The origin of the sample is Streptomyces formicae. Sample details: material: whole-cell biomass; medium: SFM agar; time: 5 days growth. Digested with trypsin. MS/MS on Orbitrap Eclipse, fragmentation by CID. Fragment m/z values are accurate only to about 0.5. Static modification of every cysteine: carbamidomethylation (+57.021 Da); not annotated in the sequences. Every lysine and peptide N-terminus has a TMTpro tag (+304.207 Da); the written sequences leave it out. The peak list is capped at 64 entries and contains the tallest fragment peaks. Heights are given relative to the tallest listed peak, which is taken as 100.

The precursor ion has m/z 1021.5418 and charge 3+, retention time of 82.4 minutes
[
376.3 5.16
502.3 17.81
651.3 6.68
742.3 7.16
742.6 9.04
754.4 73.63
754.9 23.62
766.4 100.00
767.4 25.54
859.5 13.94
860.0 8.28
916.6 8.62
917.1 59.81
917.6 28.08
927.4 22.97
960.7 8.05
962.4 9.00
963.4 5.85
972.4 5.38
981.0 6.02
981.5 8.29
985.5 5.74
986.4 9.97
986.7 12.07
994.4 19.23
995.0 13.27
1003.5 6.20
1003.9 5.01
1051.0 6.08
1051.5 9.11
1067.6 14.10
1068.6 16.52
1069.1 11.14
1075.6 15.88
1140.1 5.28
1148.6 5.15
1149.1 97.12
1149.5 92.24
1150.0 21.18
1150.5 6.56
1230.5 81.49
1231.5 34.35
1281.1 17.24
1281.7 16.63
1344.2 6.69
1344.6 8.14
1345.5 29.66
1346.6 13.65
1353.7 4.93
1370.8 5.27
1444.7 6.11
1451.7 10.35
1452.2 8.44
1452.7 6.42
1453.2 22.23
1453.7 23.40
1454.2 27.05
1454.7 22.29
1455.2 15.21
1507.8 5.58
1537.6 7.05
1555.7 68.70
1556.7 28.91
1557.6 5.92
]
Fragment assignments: 502.3 -> y4, 927.4 -> y7, 1230.5 -> y10, 1555.7 -> y13, 994.4 -> y14^2+, 1051.5 -> y15^2+, 1149.1 -> y17^2+, 1344.6 -> y21^2+, 376.3 -> b1, 651.3 -> b4, 766.4 -> b5, 962.4 -> b7, 1075.6 -> b8, 1507.8 -> b9, 754.4 -> b9^2+, 859.5 -> b11^2+, 917.1 -> b12^2+, 960.7 -> b13^2+, 1068.6 -> b15^2+, 1281.1 -> b18^2+, 1444.7 -> b21^2+, 1537.6 -> y13-H2O, 985.5 -> y14-H2O^2+, 1140.1 -> y17-H2O^2+, 1345.5 -> y11 or b19^2+, 767.4 -> b5 13C, 963.4 -> b7 13C, 1231.5 -> y10 13C, 1556.7 -> y13 13C
Sequence: AAGFDPVIKPLN[+0.9840]STDFYDQAQR (95%)
Modified residues: deamidation on N12 | Formula: C126[13C]14H214N30[15N]4O42 | Error: +1.0 ppm | Share of listed intensity explained: 62% | Bond coverage: 12 of 21 | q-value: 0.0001 | Source protein: ABC transport protein BldKB (KY5_5222c, A0A291QEL2) | Order taken from the database: A2-F4, P6-V7, P10-L11, T14-D15, F16-D18, Q19-Q21